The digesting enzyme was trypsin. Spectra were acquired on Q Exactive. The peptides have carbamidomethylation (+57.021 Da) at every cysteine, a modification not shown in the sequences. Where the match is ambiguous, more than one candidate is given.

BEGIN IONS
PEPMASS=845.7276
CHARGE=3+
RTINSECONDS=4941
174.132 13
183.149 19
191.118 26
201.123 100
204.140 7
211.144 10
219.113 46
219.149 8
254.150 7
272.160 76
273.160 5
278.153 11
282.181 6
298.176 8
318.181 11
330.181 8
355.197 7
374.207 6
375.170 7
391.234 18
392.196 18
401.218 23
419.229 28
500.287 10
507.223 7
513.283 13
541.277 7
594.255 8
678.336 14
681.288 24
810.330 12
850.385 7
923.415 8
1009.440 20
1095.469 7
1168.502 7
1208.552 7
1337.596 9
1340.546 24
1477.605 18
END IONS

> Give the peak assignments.
278.153  y2 +MK
392.196  y3 +N
507.223  y4 +D
594.255  y5 +S
681.288  y6 +S
810.330  y7 +E
923.415  y8 +L
1168.502  y10 +NM
1340.546  y12 +GD
1477.605  y13 +H
1009.440  y18^2
201.123  b2 +TV
272.160  b3 +A
419.229  b4 +F
375.170  y3-NH3
1208.552  y22-H2O^2
254.150  b3-H2O
401.218  b4-H2O
500.287  b5-H2O
391.234  a4
183.149  internal PI-CO
191.118  internal AF-CO
211.144  internal PI
219.113  internal AF
298.176  internal PIS
318.181  internal VAF
355.197  internal PISG
541.277  internal PISGW
678.336  internal PISGWH

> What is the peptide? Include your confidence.
TVAFVPISGWHGDNMLESSDNMK (99%)

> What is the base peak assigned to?
m/z 201.123, ion b2, the first 2 residues (TV), charge 1+.